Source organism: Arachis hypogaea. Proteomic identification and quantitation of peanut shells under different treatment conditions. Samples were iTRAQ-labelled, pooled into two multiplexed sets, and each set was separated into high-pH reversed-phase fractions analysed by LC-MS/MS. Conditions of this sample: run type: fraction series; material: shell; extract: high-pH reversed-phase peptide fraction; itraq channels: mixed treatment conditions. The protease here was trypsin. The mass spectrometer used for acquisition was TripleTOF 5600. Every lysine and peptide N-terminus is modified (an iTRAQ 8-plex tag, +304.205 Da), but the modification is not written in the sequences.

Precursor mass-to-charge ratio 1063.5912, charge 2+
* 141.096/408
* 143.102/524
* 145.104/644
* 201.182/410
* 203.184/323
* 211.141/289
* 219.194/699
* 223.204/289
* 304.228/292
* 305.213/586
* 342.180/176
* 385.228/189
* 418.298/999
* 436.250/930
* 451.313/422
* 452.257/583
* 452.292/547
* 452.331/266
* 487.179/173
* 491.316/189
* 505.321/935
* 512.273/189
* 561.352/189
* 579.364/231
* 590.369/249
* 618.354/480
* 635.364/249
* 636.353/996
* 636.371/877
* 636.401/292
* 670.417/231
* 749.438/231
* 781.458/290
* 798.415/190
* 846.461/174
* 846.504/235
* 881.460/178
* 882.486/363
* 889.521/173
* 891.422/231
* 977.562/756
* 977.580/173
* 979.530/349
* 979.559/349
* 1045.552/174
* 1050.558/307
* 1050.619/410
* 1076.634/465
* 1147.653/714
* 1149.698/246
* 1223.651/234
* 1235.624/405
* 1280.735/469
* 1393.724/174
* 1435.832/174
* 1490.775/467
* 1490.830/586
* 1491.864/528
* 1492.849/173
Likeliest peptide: ISMPIMVAPTAMQK
Posterior probability: 99%
Alternatives: none in contention
Modified residues: only the fixed ones; Calculated monoisotopic mass: 2125.1923 Da; Error: -11.5 ppm; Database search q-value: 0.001; Order not shown by the fragments: P4-I5, A11-Q13
Assignments: 305.213 whole tag | 418.298 b1 | 451.313 y1 | 505.321 b2 | 618.354 b3-H2O | 636.371 b3 | 781.458 y4 | 846.461 y13-NH3^2 | 846.504 b5 | 882.486 y5 | 977.562 b6 | 979.559 y6 | 1076.634 b7 | 1147.653 b8 | 1490.830 y11